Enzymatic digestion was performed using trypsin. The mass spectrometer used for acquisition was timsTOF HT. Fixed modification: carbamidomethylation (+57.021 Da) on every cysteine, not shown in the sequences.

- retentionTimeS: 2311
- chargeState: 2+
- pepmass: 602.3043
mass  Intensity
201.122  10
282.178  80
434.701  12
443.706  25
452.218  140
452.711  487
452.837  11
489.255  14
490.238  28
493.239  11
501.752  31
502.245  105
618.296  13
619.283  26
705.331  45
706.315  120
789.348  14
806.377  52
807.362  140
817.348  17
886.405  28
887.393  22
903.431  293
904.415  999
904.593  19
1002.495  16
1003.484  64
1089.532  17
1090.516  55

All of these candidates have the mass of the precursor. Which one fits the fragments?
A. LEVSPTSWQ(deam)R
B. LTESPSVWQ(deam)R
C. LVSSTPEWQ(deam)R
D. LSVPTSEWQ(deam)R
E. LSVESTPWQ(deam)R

The peptide is LSVPTSEWQ(deam)R (D). The counts of b and y ions that match are 2 for A, 2 for B, 5 for C, 10 for D and 7 for E.

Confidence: 0.90
Assignments:
201.12,b2
282.18,b3-18
443.71,y7-18(2+)
452.71,y7(2+)
490.24,y3
493.24,y8-18(2+)
502.25,y8(2+)
619.28,y4
706.32,y5
789.35,y6-18
807.36,y6
886.41,y7-18
887.39,y7-17
904.42,y7
1003.48,y8
1090.52,y9